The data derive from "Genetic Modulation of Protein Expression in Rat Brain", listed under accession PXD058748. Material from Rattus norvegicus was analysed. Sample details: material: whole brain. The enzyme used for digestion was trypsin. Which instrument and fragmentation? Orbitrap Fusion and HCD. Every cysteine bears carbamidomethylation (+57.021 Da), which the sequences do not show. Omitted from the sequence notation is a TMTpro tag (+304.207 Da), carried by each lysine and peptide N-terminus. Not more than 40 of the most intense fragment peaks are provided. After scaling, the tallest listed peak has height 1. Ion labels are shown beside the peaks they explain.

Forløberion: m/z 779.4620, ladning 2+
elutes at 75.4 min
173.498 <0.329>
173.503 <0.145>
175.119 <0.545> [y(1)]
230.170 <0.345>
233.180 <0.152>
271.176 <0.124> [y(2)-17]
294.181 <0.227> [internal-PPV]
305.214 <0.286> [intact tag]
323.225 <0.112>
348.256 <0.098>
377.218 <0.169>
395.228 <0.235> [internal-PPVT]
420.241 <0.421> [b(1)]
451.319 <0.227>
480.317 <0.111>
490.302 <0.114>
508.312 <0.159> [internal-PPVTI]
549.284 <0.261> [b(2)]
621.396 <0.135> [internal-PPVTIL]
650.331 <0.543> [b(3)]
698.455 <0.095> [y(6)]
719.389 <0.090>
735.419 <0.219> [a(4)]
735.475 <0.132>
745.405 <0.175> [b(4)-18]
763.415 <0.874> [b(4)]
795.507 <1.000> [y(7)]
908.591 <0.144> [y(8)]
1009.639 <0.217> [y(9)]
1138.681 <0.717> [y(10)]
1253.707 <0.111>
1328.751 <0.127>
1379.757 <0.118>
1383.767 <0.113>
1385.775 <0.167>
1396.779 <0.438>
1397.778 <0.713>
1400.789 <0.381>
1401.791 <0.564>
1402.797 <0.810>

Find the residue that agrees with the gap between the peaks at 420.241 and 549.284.
Gap of 129.043 observed, consistent with residue mass 129.043 for glutamate (E).

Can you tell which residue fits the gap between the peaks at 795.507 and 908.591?
The step is 113.084; leucine or isoleucine (L/I) has residue mass 113.084 and matches it.

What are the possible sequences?
DETIPPVTILR
Chance of being right: 99%

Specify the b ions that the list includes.
b1, b2, b3 and b4.

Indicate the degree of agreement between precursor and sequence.
Using the theoretical m/z of 779.4622, one obtains an error of -0.3 ppm.

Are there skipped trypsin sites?
No missed sites.